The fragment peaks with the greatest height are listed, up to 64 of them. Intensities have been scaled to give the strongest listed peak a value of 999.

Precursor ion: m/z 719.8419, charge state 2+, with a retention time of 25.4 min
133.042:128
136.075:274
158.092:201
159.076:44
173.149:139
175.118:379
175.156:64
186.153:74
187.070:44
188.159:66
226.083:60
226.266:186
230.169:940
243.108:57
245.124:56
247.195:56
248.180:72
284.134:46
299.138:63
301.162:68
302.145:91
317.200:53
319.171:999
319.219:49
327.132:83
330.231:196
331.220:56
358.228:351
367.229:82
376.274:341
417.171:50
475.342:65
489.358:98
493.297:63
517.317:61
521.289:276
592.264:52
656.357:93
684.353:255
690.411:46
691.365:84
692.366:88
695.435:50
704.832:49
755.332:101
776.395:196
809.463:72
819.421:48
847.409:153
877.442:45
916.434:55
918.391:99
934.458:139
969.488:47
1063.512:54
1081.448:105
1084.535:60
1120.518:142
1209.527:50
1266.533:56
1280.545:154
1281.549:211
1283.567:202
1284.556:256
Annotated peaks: immonium Y at 136.075, y1-NH3 at 158.092, int(SA) at 159.076, y1 at 175.118, int(AD) at 187.070, tag ion at 230.169, y2-NH3 at 245.124, int(YY-CO) at 299.138, y3-H2O at 301.162, y3-NH3 at 302.145, y3 at 319.171, int(YY) at 327.132, a1 at 330.231, b1 at 358.228, y4-NH3 at 417.171, a2 at 493.297, b2 at 521.289, y6 at 592.264, a3 at 656.357, b3 at 684.353, y7 at 755.332, a4 at 819.421, b4 at 847.409, b5-H2O at 916.434, y8 at 918.391, b5 at 934.458, y9 at 1081.448, b7 at 1120.518
Matches:
1. [TMT6plex]-QYYYSADGSR - 99%
Modified residues: a TMT 6/10/11-plex tag on the N-terminus; Formula: C61[13C]4H92N15[15N]O21; Calculated monoisotopic mass: 1437.6727 Da; Precursor mass error: -2.4 ppm; Share of listed intensity explained: 61%; Bonds covered: 7 of 9; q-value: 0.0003; Taxon: Homo sapiens; Measured neutral mass: 1437.669 Da; Order taken from the database: A6-D7, G8-S9

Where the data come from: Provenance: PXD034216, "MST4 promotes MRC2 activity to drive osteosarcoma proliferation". The sample derives from Homo sapiens. The sample: strain: SaOS-2; material: osteosarcoma cells; tmt mix: MST4 overexpression and empty vector control, three replicates each. Cleavage enzyme: trypsin. Instrument used: Orbitrap Fusion. Fragmentation used: HCD.